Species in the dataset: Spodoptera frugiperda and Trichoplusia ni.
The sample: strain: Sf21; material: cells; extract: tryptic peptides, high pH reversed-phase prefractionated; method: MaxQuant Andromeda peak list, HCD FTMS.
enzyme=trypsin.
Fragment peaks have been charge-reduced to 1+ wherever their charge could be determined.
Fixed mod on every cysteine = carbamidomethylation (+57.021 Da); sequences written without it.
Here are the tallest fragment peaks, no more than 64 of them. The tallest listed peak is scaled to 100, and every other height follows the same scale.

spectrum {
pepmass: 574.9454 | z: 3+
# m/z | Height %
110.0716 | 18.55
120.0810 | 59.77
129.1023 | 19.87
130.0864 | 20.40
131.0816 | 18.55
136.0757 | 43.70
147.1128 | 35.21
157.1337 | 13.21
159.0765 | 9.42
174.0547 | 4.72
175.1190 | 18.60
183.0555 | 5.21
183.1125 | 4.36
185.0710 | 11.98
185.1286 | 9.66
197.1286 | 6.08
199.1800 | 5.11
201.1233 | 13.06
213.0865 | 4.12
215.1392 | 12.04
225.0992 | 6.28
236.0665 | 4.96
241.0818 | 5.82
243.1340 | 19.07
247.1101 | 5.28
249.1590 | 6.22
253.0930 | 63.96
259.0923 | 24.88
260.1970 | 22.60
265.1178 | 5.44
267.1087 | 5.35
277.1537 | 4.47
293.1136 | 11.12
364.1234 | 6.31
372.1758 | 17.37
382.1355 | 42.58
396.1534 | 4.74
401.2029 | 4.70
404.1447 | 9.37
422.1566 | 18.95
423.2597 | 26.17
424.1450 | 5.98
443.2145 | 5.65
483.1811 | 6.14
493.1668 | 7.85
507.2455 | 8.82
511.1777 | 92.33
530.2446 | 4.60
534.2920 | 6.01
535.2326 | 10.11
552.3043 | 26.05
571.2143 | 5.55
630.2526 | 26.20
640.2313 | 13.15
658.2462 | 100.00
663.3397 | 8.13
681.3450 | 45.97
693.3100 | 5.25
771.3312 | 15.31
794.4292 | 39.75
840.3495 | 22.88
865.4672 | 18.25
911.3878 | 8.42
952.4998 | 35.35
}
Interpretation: DHEEFISALEEYIK
ID confidence: secure, 99%
Other contenders: n/a
Theoretical neutral mass: 1721.8148 Da | Precursor error: -0.3 ppm | Share of listed intensity explained: 91% | Bonds covered: 12 of 13 | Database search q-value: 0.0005
Fragment assignments:
| m/z | ion |
|---|---|
| 110.07 | imm. H |
| 120.08 | imm. F |
| 129.10 | y1-H2O |
| 130.09 | y1-NH3 |
| 131.08 | int(SA-CO) |
| 136.08 | imm. Y |
| 147.11 | y1 |
| 157.13 | int(AL-CO) |
| 159.08 | int(SA) |
| 183.11 | int(IS-H2O) |
| 185.13 | int(AL) |
| 201.12 | int(IS) |
| 215.14 | int(LE-CO) |
| 225.10 | a2 |
| 241.08 | int(EE-H2O) |
| 243.13 | int(LE) |
| 249.16 | int(YI-CO) |
| 253.09 | b2 |
| 259.09 | int(EE) |
| 260.20 | y2 |
| 265.12 | int(EY-CO) |
| 267.11 | int(HE) |
| 277.15 | int(YI) |
| 293.11 | int(EY) |
| 364.12 | b3-H2O |
| 372.18 | int(LEE) |
| 382.14 | b3 |
| 396.15 | int(HEE) |
| 401.20 | int(SALE) |
| 404.14 | int(EEY-H2O) |
| 422.16 | int(EEY) |
| 423.26 | y3 |
| 443.21 | int(ALEE) |
| 483.18 | a4 |
| 493.17 | b4-H2O |
| 511.18 | b4 |
| 534.29 | y4-H2O |
| 552.30 | y4 |
| 630.25 | a5 |
| 640.23 | b5-H2O |
| 658.25 | b5 |
| 663.34 | y5-H2O |
| 681.35 | y5 |
| 771.33 | b6 |
| 794.43 | y6 |
| 840.35 | b7-H2O |
| 865.47 | y7 |
| 911.39 | b8-H2O |
| 952.50 | y8 |